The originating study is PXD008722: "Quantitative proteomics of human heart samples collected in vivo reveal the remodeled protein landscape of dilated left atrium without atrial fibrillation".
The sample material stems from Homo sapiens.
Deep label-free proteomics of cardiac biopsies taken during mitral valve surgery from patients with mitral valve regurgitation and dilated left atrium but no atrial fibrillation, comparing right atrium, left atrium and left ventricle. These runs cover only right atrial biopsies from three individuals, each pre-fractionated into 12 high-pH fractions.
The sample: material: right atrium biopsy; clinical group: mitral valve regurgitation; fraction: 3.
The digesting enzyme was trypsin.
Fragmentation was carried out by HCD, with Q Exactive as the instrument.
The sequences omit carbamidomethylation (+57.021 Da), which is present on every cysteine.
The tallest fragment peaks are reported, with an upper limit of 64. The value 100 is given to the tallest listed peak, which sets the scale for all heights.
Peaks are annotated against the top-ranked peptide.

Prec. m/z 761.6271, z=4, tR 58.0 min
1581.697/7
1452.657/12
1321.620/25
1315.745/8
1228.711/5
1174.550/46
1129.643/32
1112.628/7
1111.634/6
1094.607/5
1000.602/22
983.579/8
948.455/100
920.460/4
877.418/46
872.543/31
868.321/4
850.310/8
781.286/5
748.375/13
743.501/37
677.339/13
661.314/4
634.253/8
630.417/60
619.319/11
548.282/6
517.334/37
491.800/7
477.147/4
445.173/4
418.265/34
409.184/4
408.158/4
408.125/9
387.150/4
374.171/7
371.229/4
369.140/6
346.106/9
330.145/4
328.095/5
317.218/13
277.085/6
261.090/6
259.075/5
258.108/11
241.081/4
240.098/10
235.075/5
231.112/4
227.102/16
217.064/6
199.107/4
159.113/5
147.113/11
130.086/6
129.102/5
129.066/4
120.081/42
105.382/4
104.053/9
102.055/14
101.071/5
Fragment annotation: y1 +K 147.113; y3 +GI 317.218; y3++ 159.113; y4 +T 418.265; y5 +V 517.334; y6 +L 630.417; y7 +I 743.501; y8 +E 872.543; y9 +Q 1000.602; y10 +E 1129.643; y11 +V 1228.711; y12 +S 1315.745; b3 +(-17.03)-QFA 330.145; b6 +PIH 677.339; b7 +A 748.375; b8 +E 877.418; b9 +A 948.455; b11 +PE 1174.550; b12 +F 1321.620; b12++ 661.314; b13 +M 1452.657; b14 +E 1581.697; y1-H2O 129.102; y1-NH3 130.086; y9-NH3 983.579; y9-H2O++ 491.800; y10-H2O 1111.634; y10-NH3 1112.628; b4-H2O 409.184; a2 231.112; a9 920.460; int PE-CO 199.107; int M(+15.99)S-H2O 217.064; int PE 227.102; int M(+15.99)S 235.075; int EQ-H2O 240.098; int EQ 258.108; int EM(+15.99)-H2O 259.075; int ME 261.090; int EM(+15.99) 277.085; int EQE-H2O 369.140; int LVTG 371.229; int PEF 374.171; int EQE 387.150; int MEM(+15.99) 408.125; int EFM 408.158; int PIHAE 548.282; int PIHAEA 619.319; int PEFME 634.253; int PEFMEM(+15.99) 781.286; imm Q 101.071; imm E 102.055; imm M 104.053; imm F 120.081
Leading candidate: (-17.03)-QFAPIHAEAPEFMEM(+15.99)SVEQEILVTGIK (confidence 0.95); (-17.03)-QFAPIHAEAPEFM(+15.99)EMSVEQEILVTGIK (confidence 0.05)
Too few site-determining ions to place the modification firmly.
Mods: cyclisation to pyroglutamate on the N-terminus and oxidation on M15 | Chemical formula: C137H211N31O43S2 | Calculated mass: 3042.4718 Da | Bonds covered: 20 of 26 | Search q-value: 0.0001 | Taxon: Homo sapiens | Observed mass: 3042.479 Da